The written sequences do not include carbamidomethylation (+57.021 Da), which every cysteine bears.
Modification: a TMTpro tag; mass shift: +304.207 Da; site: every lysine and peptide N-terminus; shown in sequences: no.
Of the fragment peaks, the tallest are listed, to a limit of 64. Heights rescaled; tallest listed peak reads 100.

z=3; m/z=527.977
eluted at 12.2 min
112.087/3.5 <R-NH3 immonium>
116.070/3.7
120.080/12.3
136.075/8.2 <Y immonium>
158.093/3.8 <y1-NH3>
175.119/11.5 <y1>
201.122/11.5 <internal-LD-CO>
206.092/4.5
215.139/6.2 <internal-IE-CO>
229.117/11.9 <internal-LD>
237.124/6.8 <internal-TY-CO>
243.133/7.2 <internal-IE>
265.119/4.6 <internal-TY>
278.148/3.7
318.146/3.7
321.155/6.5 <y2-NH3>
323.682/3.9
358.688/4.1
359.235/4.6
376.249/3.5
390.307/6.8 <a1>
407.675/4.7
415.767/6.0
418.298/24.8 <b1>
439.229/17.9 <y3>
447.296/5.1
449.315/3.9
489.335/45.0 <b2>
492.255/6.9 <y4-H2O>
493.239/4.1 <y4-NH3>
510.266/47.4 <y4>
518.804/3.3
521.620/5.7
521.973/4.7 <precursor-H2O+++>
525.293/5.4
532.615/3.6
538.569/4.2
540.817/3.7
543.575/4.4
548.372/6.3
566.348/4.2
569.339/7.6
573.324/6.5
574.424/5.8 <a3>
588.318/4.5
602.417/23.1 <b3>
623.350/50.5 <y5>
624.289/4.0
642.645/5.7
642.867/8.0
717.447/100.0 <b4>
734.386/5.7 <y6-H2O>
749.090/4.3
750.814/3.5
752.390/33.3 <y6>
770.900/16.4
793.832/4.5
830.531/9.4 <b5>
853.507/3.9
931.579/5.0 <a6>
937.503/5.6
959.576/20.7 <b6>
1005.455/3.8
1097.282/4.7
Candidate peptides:
1) LALDIEIATYR (fair)
2) LALDLEIATYR (speculative)
I/L variants: identical fragment masses.

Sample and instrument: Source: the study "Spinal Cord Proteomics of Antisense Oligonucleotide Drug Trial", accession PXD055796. Species of origin: Homo sapiens. The sample: run type: fraction series; material: spinal cord tissue; extract: high-pH reversed-phase peptide fraction; fraction: 23. The proteins underwent trypsin digestion. Acquisition: HCD on Orbitrap Astral.